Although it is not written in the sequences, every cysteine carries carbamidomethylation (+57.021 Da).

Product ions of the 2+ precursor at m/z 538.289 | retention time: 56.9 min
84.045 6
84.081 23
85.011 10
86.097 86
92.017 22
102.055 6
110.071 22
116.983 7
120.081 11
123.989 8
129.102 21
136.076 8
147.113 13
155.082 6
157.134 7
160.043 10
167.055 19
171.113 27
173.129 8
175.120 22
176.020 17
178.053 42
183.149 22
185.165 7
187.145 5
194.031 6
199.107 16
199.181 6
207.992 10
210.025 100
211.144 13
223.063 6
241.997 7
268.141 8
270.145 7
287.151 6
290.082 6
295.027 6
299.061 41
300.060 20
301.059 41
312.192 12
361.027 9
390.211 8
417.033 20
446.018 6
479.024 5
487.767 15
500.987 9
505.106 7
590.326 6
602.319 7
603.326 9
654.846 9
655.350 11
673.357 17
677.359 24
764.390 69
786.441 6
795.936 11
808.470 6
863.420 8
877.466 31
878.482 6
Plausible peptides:
1) TPLSSSLSQR (99%)
Modifications: none | Explained intensity: 31% | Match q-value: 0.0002 | Taxon: Mus musculus | Neutral mass: 1074.563 Da | Order not fixed by the main ion series: S6-L7, S8-Q9
What each peak is: 84.045 [imm(Q-NH3)], 86.097 [imm(L/I)], 171.113 [a2+], 175.120 [y1+], 199.107 [b2+], 287.151 [y5-NH3++], 312.192 [b3+], 390.211 [y3+], 487.767 [y9++], 590.326 [y5+], 677.359 [y6+], 764.390 [y7+], 877.466 [y8+]

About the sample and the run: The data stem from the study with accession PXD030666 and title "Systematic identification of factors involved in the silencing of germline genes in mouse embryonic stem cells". Species of origin: Mus musculus. Sample details: material: embryonic stem cells; genotype: Usp7 knockout; treatment: anti-USP7 immunoprecipitation; extract: USP7 immunoprecipitate. Digestion enzyme: trypsin. The experiment used Q Exactive Plus as its mass spectrometer.